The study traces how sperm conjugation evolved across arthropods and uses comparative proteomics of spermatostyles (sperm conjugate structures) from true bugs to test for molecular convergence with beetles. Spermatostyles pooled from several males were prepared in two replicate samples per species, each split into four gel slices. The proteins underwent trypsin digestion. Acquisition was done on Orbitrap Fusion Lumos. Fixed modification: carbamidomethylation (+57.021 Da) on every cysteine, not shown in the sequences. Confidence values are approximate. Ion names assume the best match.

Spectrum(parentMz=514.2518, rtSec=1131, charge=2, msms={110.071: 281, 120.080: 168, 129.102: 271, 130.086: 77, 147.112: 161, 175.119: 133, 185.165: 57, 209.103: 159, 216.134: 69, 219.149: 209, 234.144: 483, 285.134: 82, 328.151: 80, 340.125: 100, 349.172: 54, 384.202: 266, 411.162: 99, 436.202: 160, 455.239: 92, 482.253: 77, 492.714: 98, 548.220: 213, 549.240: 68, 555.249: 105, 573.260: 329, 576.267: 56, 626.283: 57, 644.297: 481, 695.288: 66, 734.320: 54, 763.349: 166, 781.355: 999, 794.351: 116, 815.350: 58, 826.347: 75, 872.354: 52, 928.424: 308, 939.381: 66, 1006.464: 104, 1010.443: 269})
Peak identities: immonium H (110.071), immonium F (120.080), y1-H2O (129.102), y1-NH3 (130.086), y1 (147.112), internal-HA (209.103), y2-H2O (216.134), a2 (219.149), y2 (234.144), internal-FH (285.134), internal-HSD (340.125), y3 (349.172), b3 (384.202), internal-AHSD (411.162), y4 (436.202), b4 (455.239), y5-H2O (555.249), y5 (573.260), y6-H2O (626.283), y6 (644.297), y7-H2O (763.349), y7 (781.355), b7 (794.351), y8 (928.424)
Proposed sequence: VFHAHSDSK
How sure: firm
Modifications: none
Formula: C45H66N14O14
Bonds covered: 8 of 8
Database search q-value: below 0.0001